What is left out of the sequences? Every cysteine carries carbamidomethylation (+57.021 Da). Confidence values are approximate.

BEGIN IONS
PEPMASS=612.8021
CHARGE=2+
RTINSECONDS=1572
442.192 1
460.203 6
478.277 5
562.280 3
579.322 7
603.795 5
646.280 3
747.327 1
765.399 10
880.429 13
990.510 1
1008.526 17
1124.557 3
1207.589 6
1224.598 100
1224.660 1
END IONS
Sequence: TDKDWTGFVR [near certain, 99%]
Calculated monoisotopic mass: 1223.5935 Da | Explained intensity: 95% | Cleavages seen: 6 of 9 | Precursor neutral mass: 1223.590 Da | Residues the ladder does not order: G7-R10
Ions assigned:
  1224.598 p
  1008.526 y8
  880.429 y7
  765.399 y6
  579.322 y5
  460.203 b4
  603.795 p-18^2+
  478.277 y4
  646.280 b5
  562.280 y9^2+
  442.192 b4-18
  990.510 y8-18
  747.327 b6

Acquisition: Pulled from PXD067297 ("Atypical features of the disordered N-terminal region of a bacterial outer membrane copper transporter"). The sample was prepared from Caulobacter vibrioides NA1000. Experimental condition: strain: NA1000; medium: PYE. Peptides were produced with trypsin as the protease. The data come from timsTOF Pro.